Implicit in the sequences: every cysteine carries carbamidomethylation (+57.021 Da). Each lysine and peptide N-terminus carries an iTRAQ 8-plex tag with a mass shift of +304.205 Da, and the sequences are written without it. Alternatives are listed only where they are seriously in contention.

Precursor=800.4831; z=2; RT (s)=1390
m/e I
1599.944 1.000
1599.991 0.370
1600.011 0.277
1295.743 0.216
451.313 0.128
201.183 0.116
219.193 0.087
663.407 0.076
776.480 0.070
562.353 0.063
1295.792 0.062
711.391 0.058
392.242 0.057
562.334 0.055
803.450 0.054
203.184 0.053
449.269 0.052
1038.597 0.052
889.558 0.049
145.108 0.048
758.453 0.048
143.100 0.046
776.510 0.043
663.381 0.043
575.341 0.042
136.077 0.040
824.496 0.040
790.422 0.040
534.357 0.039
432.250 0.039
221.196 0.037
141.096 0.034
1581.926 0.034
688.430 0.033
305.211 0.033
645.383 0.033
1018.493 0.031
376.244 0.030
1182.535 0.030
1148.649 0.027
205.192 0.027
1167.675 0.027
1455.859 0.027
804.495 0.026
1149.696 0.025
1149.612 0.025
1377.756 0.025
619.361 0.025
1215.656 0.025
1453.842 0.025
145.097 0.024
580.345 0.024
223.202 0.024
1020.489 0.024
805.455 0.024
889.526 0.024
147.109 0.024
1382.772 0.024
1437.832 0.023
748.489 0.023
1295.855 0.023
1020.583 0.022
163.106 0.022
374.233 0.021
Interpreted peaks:
* 451.313 = y1
* 711.391 = y3
* 824.496 = y4
* 1038.597 = y6
* 392.242 = b1
* 449.269 = b2
* 562.353 = b3
* 663.407 = b4
* 776.480 = b5
* 889.558 = b6
* 645.383 = b4-H2O
* 534.357 = a3
* 748.489 = a5
* 1599.944 = precursor
* 305.211 = intact tag
Match: SGITIIMEK
Est. probability: 99%
PTMs: only the fixed ones; Monoisotopic mass: 1598.9527 Da; Mass error: -0.7 ppm; Backbone bonds with an ion: 7 of 8; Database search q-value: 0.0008; Order not fixed by the main ion series: M7-E8

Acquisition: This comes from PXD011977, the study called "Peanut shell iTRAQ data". Species: Arachis hypogaea. Sample details: run type: fraction series; material: shell; extract: high-pH reversed-phase peptide fraction; itraq channels: mixed treatment conditions. For digestion, trypsin was used. The instrument in this experiment was TripleTOF 5600.